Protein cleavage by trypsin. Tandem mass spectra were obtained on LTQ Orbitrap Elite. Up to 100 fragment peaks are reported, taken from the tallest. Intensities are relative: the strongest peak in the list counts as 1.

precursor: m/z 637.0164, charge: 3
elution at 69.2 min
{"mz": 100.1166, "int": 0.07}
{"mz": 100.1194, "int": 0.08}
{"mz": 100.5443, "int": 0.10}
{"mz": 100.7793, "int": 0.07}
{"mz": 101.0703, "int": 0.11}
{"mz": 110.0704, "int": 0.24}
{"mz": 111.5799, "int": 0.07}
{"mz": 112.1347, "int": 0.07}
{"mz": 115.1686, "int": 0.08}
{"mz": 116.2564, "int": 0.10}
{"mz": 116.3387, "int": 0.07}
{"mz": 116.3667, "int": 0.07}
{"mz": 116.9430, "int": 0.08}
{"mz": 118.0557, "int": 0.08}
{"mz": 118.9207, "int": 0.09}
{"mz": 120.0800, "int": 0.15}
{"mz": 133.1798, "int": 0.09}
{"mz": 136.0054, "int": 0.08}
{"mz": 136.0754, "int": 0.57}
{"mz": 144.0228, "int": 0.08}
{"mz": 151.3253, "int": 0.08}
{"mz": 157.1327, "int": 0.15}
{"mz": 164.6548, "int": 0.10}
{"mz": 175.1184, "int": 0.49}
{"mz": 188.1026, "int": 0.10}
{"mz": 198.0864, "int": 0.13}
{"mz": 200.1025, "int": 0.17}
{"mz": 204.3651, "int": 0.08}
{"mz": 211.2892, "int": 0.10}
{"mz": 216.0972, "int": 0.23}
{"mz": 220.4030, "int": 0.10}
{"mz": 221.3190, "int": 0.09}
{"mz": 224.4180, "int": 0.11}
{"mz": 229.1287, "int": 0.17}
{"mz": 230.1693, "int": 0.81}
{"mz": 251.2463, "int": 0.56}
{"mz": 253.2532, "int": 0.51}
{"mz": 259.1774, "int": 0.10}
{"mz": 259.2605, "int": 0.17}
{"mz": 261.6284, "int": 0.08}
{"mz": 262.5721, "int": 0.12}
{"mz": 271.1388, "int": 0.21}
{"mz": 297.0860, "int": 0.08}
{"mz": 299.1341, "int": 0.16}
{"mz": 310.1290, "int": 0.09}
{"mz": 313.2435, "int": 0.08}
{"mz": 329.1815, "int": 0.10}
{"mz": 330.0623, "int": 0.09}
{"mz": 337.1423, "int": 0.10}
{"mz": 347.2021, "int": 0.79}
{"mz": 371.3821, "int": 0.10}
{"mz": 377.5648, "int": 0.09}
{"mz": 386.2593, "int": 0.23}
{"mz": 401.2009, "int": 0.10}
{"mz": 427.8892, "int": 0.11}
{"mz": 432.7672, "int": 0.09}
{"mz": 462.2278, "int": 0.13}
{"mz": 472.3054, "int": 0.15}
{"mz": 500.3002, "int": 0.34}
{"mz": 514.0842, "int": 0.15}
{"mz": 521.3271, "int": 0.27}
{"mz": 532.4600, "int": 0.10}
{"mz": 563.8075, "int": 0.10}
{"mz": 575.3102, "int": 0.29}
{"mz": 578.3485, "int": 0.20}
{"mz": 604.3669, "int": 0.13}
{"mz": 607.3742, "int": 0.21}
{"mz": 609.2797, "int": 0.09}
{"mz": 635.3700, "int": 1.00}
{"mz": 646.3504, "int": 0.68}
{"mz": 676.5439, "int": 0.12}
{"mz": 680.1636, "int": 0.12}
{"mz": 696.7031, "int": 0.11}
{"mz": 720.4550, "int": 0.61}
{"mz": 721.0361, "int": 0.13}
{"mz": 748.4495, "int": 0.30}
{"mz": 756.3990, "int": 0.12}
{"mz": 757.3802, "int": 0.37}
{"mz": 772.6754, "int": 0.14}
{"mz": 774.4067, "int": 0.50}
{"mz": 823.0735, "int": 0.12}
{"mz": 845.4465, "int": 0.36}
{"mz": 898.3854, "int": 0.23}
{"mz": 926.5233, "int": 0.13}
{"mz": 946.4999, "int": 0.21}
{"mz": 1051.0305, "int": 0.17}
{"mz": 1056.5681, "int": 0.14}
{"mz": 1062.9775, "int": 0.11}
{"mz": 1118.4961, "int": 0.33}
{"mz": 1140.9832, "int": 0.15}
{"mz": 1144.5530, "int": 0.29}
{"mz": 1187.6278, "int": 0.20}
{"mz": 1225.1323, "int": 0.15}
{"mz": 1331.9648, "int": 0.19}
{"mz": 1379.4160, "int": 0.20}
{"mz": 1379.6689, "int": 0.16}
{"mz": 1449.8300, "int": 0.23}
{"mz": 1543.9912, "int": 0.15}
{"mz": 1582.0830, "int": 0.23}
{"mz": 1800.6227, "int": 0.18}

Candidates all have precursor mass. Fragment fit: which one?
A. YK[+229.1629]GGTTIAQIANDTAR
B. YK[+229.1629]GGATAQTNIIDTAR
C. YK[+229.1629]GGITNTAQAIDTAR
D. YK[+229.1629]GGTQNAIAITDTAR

Answer: C

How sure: secure, 99%
Peaks accounted for: immonium Q = 101.0703, immonium Y = 136.0754, y1 = 175.1184, y2-NH3 = 229.1287, whole tag = 230.1693, internal AQA = 271.1388, internal ITN = 329.1815, y3 = 347.2021, internal AIDT = 401.2009, y4 = 462.2278, internal K[+229.1629]GG = 472.3054, b2 = 521.3271, y5 = 575.3102, b3 = 578.3485, a4 = 607.3742, b4 = 635.3700, y6 = 646.3504, a5 = 720.4550, b5 = 748.4495, y7-H2O = 756.3990, y7-NH3 = 757.3802, y7 = 774.4067, y8 = 845.4465, y9 = 946.4999, y11-NH3 = 1144.5530